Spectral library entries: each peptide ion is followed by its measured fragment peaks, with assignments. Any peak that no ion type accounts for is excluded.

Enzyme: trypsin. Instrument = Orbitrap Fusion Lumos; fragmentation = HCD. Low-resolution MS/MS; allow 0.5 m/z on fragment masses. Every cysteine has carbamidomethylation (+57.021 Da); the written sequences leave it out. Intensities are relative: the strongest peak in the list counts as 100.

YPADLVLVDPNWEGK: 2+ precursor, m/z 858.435
204.18 | 7 [y2]
233.12 | 10 [a2]
261.15 | 11 [b2]
315.19 | 11 [y3-H2O or b3-NH3]
333.19 | 6 [y3]
447.21 | 18 [b4]
501.24 | 6 [y4-H2O]
519.27 | 12 [y4]
529.25 | 10 [y9(2+)]
532.30 | 18 [a5]
560.34 | 14 [b5]
631.39 | 11 [a6]
633.28 | 6 [y5]
642.32 | 7 [b6-NH3]
659.38 | 12 [b6]
712.39 | 6 [y6-H2O]
713.40 | 6 [y6-NH3]
730.41 | 100 [y6]
731.39 | 26 [y6 M+1]
772.37 | 6 [b7]
845.39 | 23 [y7]
846.43 | 6 [y7 M+1]
944.54 | 20 [y8]
945.50 | 8 [y8 M+1]
986.55 | 8 [b9]
1057.56 | 54 [y9]
1058.54 | 17 [y9 M+1]
1156.63 | 30 [y10]
1157.62 | 8 [y10 M+1]
1269.71 | 7 [y11]
1384.80 | 7 [y12]
1455.82 | 10 [y13]
P(correct): 0.99

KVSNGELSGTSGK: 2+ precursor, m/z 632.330
186.18 | 3 [y2-H2O]
200.19 | 3 [a2]
204.14 | 11 [y2]
210.15 | 4 [b2-H2O]
228.21 | 11 [b2]
291.19 | 13 [y3]
315.25 | 4 [b3]
392.28 | 5 [y4]
449.32 | 10 [y5]
536.31 | 22 [y6]
537.33 | 5 [y6 M+1]
598.34 | 3 [b6-NH3]
615.34 | 8 [b6]
623.71 | 44 [parent-H2O(2+)]
649.37 | 17 [y7]
650.35 | 5 [y7 M+1]
710.44 | 3 [b7-H2O]
728.45 | 6 [b7]
729.44 | 3 [b7 M+1]
778.44 | 5 [y8]
779.42 | 2 [y8 M+1]
815.44 | 4 [b8]
817.43 | 3 [y9-H2O]
835.42 | 20 [y9]
836.42 | 9 [y9 M+1]
872.56 | 3 [b9]
932.50 | 4 [y10-NH3]
949.55 | 15 [y10]
950.54 | 5 [y10 M+1]
955.50 | 3 [b10-H2O]
973.51 | 5 [b10]
974.50 | 3 [b10 M+1]
1018.53 | 11 [y11-H2O]
1036.54 | 100 [y11]
1037.52 | 43 [y11 M+1]
1042.54 | 3 [b11-H2O]
1060.55 | 5 [b11]
1061.56 | 3 [b11 M+1]
1099.60 | 3 [b12-H2O]
1100.52 | 3 [b12-NH3]
1117.61 | 8 [b12]
1135.60 | 39 [y12]
1136.58 | 20 [y12 M+1]
P(correct): 0.99

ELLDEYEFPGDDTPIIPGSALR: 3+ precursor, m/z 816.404
175.12 | 4 [y1]
215.14 | 7 [a2]
243.16 | 6 [b2]
300.80 | 15 [y6(2+) or b5(2+)]
453.29 | 4 [b4-H2O]
462.45 | 8 [y9(2+)]
503.38 | 9 [y5]
600.44 | 100 [y6]
601.39 | 28 [y6 M+1]
705.08 | 7 [y14(2+)]
713.47 | 24 [y7]
714.45 | 7 [y7 M+1]
745.39 | 4 [b6-H2O]
763.43 | 5 [b6]
826.61 | 9 [y8]
827.59 | 5 [y8 M+1]
892.46 | 5 [b7]
893.46 | 3 [b7 M+1]
923.66 | 59 [y9]
1024.68 | 4 [y10]
1039.50 | 8 [b8]
1040.48 | 4 [b8 M+1]
1311.74 | 3 [y13]
1390.77 | 3 [y14-H2O]
1408.85 | 4 [y14]
1409.92 | 3 [y14 M+1]
P(correct): 0.99